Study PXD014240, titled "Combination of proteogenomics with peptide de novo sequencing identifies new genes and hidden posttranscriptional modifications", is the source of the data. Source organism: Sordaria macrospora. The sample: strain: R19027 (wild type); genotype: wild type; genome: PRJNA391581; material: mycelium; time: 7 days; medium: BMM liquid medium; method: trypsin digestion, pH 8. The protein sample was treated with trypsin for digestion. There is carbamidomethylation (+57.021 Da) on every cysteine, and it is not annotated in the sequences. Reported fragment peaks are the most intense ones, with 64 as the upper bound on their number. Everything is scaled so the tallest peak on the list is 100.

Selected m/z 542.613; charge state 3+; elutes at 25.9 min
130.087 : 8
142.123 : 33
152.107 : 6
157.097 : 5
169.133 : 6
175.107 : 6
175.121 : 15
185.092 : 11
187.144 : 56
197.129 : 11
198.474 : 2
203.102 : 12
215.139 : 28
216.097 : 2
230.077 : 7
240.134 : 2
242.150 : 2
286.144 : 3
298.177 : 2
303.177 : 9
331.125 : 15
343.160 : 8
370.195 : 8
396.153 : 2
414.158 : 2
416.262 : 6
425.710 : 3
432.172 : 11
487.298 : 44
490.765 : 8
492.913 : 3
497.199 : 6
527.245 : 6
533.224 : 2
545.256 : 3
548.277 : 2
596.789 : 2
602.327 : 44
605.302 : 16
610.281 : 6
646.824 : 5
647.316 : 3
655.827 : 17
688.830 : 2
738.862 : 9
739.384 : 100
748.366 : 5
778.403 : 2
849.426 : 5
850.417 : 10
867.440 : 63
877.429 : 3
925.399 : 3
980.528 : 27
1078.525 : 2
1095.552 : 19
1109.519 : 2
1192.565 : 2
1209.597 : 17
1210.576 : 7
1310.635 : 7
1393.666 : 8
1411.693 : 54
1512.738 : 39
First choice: ITTTNDLQHDALQR
How sure: very strong, 99%
Competing matches: none in contention
Calculated mass: 1624.8169 Da | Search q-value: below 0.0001 | Residues the ladder does not order: none
Marked peaks: y_1 (175.121), y_2 (303.177), y_3 (416.262), y_4 (487.298), y_5 (602.327), y_6 (739.384), y_6²⁺ (370.195), y_7 (867.440), y_8 (980.528), y_8²⁺ (490.765), y_9 (1095.552), y_9²⁺ (548.277), y_10 (1209.597), y_10²⁺ (605.302), y_11 (1310.635), y_11²⁺ (655.827), y_12 (1411.693), y_13 (1512.738), b_2 (215.139), b_11 (1210.576), y_7-H2O (849.426), y_7-NH3 (850.417), y_7-NH3²⁺ (425.710), y_9-NH3 (1078.525), y_11-H2O²⁺ (646.824), y_11-NH3²⁺ (647.316), y_13-NH3²⁺ (748.366), b_2-H2O (197.129), b_3-H2O (298.177), b_11-H2O (1192.565), b_11-H2O²⁺ (596.789), a_2 (187.144), TT-CO internal (175.107), TT-H2O internal (185.092), TT internal (203.102), TN internal (216.097), ND internal (230.077), LQ internal (242.150), TND internal (331.125), NDL internal (343.160), TTND internal (432.172)